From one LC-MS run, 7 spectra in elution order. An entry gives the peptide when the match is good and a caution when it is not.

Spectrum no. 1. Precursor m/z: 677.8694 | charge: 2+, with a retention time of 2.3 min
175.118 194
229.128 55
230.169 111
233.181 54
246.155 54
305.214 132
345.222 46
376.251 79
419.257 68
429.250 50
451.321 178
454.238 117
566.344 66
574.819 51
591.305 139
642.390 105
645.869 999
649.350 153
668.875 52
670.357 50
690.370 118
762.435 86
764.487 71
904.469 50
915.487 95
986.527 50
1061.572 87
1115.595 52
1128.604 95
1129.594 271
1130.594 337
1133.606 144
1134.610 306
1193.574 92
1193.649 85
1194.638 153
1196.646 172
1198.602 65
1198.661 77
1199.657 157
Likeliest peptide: [+304.2071]-ASGELM[+15.9949]TVAR [fairly confident]
What each peak is: 645.87 p-CH4SO^2+, 175.12 y1, 649.35 b4, 305.21 intact tag, 642.39 y6-CH4SO, 915.49 y9-CH4SO, 762.44 b5, 376.25 b1, 229.13 y2-NH3, 246.16 y2, 668.88 p-H2O^2+, 429.25 y4-NH3, 345.22 y3
Likely also present: [+304.2071]-NGDVVDK[+304.2071] (2+), giving 451.32 y1, 566.34 y2, 591.31 b3, 690.37 b4, 764.49 y4, 904.47 b6

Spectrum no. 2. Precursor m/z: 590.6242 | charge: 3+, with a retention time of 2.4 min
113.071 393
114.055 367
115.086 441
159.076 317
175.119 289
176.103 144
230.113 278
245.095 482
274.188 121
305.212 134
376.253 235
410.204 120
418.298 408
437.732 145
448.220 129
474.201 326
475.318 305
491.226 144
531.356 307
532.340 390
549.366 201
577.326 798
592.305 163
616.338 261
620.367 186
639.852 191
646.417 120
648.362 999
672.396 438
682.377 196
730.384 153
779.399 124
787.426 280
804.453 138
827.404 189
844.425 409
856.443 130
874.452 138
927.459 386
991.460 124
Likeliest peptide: [+304.2071]-ASNAMM[+15.9949]NNNDLVR [confident]
What each peak is: 648.36 b4, 577.33 b3, 844.43 y7, 927.46 y8-CH4SO, 175.12 y1, 616.34 y5, 376.25 b1, 827.40 y7-NH3, 620.37 a4, 730.38 y6, 305.21 intact tag, 779.40 b5, 991.46 y8, 274.19 y2

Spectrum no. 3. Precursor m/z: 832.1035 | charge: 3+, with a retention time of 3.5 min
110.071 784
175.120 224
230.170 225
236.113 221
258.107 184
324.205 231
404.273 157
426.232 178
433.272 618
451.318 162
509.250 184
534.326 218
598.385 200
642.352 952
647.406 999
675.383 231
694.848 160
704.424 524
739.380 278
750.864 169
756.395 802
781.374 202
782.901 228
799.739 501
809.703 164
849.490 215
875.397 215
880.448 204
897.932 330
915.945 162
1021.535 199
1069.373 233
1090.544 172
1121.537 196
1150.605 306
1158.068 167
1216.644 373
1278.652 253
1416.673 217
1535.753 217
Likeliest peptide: [+304.2071]-QTLGPGTEQQGSHLNPEQLR [confident]
What each peak is: 647.41 b3, 642.35 y5, 756.40 y6, 110.07 imm. H, 433.27 b1, 704.42 b4, 1216.64 b9, 1150.61 y10, 739.38 y6-NH3, 1278.65 y11, 175.12 y1, 534.33 b2, 1535.75 y13, 258.11 internal-EQ, 426.23 y7-H2O^2+, 915.95 y17-NH3^2+, 694.85 y12-H2O^2+

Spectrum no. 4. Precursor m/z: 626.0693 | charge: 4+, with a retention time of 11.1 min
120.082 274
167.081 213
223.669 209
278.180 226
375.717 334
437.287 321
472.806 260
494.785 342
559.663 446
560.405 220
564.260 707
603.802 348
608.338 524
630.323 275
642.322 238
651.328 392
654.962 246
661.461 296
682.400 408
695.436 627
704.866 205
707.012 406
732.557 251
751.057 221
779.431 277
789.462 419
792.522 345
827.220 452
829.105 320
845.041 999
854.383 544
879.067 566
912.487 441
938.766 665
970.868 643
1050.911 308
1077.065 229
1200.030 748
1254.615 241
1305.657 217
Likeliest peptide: [+304.2071]-EEILEC[+57.0215]QVMWEPDSK[+304.2071] [tentative]
What each peak is: 789.46 b4, 375.72 y4^2+, 1305.66 b8

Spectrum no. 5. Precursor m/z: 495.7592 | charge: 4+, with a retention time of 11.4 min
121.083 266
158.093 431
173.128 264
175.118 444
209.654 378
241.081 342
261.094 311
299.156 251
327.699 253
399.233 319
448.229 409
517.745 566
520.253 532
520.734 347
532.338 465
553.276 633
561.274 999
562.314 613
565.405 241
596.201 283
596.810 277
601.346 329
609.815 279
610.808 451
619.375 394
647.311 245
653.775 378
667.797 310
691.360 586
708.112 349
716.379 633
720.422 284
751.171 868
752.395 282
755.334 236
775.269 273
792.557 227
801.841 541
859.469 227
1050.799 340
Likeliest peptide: [+304.2071]-GAEEMETVIPVDVMR [fairly confident]
What each peak is: 716.38 y6, 562.31 b3, 691.36 b4, 520.25 y4, 175.12 y1, 158.09 y1-NH3

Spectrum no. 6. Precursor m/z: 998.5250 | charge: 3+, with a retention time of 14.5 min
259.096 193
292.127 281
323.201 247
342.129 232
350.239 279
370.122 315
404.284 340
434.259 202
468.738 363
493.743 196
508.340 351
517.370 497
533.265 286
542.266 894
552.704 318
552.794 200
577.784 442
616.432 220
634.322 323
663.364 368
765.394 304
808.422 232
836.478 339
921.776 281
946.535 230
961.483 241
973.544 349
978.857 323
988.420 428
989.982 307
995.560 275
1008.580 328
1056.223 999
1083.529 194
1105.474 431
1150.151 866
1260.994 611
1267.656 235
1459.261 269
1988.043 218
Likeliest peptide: [+304.2071]-VLVTVEEDDTIMEELVDNHGK[+304.2071] [fairly confident]
What each peak is: 517.37 b2, 508.34 y2, 973.54 y6, 404.28 b1, 323.20 y3^2+, 616.43 b3

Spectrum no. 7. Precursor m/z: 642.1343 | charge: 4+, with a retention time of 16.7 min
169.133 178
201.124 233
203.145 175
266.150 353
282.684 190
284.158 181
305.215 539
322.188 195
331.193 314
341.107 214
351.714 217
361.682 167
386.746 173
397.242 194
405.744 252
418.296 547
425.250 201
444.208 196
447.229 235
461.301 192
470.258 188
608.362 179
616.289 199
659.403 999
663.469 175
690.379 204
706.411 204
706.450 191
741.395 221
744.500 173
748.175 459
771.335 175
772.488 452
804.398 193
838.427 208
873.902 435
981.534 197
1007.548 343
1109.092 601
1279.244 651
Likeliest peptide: [+304.2071]-LPSGLPVSLLTLYLDNNK[+304.2071] [tentative]
What each peak is: 659.40 b4, 418.30 b1, 305.22 intact tag, 772.49 b5

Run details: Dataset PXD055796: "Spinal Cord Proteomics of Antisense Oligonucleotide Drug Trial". organism=Homo sapiens. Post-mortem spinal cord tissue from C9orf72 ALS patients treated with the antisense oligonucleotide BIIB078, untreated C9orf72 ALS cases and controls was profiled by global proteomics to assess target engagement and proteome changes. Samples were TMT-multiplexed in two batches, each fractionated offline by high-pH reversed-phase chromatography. Urea lysis, LysC/trypsin digestion, HLB desalting, TMT labelling with a pooled internal standard per batch, high-pH reversed-phase offline fractionation, nano C18 180-min gradient, data-dependent HCD MS/MS on Orbitrap Astral. The sample: run type: fraction series; material: spinal cord tissue; extract: high-pH reversed-phase peptide fraction; fraction: 57. The protease used was trypsin. The mass spectrometer used was Orbitrap Astral, with HCD as the fragmentation method.